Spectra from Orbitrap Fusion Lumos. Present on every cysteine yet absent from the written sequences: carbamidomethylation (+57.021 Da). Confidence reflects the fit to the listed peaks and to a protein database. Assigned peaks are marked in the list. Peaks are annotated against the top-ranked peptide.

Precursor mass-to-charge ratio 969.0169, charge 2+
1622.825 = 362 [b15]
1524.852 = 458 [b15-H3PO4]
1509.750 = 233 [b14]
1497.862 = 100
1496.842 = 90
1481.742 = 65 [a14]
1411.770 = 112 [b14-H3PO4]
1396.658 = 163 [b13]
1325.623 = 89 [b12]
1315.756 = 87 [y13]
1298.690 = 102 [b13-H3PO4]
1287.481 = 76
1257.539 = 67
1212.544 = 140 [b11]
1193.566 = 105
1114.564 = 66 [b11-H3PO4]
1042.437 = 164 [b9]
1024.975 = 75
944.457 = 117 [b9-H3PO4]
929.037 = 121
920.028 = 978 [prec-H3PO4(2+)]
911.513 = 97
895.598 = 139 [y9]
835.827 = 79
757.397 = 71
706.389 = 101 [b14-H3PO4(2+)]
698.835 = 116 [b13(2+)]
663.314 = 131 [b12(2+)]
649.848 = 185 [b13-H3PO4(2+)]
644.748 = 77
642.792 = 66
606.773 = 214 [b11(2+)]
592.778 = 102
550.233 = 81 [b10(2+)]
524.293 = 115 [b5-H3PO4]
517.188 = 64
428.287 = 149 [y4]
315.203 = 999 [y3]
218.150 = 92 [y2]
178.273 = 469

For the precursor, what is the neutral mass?
1936.019 Da, obtained as 2 × (m/z − 1.00728).

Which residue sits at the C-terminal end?
Lysine [K].

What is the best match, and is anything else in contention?
- LRANS(ph)SAFDGLLALIPAK, 90%
- LRANSS(ph)AFDGLLALIPAK, 10%